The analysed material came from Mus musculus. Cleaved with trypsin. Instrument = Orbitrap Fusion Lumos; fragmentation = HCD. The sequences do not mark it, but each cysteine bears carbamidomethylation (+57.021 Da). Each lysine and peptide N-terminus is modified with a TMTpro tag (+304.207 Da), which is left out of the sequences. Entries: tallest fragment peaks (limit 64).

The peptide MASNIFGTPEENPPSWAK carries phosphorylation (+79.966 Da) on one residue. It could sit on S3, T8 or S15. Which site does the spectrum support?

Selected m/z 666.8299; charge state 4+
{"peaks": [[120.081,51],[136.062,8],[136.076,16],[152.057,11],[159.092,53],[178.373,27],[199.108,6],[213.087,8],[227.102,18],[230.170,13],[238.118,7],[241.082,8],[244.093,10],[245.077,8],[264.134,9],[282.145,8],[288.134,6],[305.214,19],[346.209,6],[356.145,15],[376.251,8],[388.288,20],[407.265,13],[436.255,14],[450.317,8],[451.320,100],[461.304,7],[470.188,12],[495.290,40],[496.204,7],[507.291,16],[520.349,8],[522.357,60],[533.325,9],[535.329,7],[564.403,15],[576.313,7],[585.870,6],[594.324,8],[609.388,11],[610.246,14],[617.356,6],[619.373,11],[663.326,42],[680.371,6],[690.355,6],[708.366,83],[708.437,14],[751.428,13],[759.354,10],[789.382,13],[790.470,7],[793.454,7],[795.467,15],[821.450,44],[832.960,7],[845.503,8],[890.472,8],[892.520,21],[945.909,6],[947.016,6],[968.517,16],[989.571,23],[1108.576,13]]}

Position of the modification: T8. Written out: MASNIFGT[Phospho]PEENPPSWAK. b4+ at 708.366, b5+ at 821.450 and b6+ at 968.517 will fit T8 but will not fit S3. A fit to y6++ at 495.290, y5+ at 892.520 and y6+ at 989.571 is obtained with T8 and not with S15.

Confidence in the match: 0.99
Identified fragments: 451.320 (y1+); 708.366 (b4+); 522.357 (y2+); 159.092 (Imm-W); 120.081 (Imm-F); 821.450 (b5+); 495.290 (y6++); 989.571 (y6+); 892.520 (y5+); 305.214 (cleaved tag); 227.102 (int PE); 968.517 (b6+); 507.291 (b2+); 795.467 (y4+); 356.145 (int PEE); 436.255 (b1+); 708.437 (y3+); 1108.576 (b8-H3PO4+); 470.188 (int PEEN); 244.093 (int EN); 264.134 (int PPS-H2O); 594.324 (b3+); 282.145 (int PPS); 576.313 (b3-H2O+); 793.454 (a5+); 680.371 (a4+); 346.209 (y3-NH3++); 690.355 (b4-H2O+); 199.108 (int PE-CO)